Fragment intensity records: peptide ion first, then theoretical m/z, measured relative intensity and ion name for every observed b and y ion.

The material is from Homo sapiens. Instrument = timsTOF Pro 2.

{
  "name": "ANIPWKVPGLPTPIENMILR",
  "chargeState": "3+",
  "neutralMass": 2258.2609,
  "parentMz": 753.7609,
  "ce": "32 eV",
  "data": [[299.1714, 435, "b3"], [396.2242, 85, "b4"], [493.2786, 999, "y8(2+)"], [532.3276, 171, "y4"], [538.8162, 94, "b10(2+)"], [543.8024, 120, "y9(2+)"], [582.3035, 102, "b5"], [587.3426, 85, "b11(2+)"], [592.3288, 538, "y10(2+)"], [646.3705, 171, "y5"], [677.3816, 359, "y12(2+)"], [725.9080, 188, "y13(2+)"], [775.4131, 418, "y6"], [775.4422, 85, "y14(2+)"], [809.4669, 290, "b7"], [888.4971, 367, "y7"], [906.5196, 213, "b8"], [963.5411, 324, "b9"], [981.0557, 580, "y17(2+)"], [985.5499, 307, "y8"], [986.5399, 546, "b18(2+)"], [1076.6251, 196, "b10"], [1086.5975, 222, "y9"], [1183.6504, 111, "y10"], [1274.7256, 555, "b12"], [1353.7559, 248, "y12"], [1450.8086, 222, "y13"]]
}

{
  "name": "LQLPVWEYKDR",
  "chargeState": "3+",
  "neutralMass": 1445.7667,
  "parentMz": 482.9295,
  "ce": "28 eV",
  "data": [[418.2408, 999, "y3"], [448.7167, 114, "y6(2+)"], [546.7773, 307, "y8(2+)"], [581.3042, 601, "y4"], [710.3468, 318, "y5"], [896.4261, 340, "y6"], [995.4945, 488, "y7"]]
}

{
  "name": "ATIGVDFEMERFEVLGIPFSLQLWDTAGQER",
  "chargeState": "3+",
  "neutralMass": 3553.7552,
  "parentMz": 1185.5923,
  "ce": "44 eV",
  "data": [[489.2416, 227, "y4"], [560.2787, 976, "y5"], [661.3264, 227, "y6"], [776.3533, 295, "y7"], [824.4099, 659, "y14(2+)"], [897.9402, 976, "b16(2+)"], [954.4822, 999, "b17(2+)"], [1361.6865, 477, "y23(2+)"], [1647.8125, 227, "y14"]]
}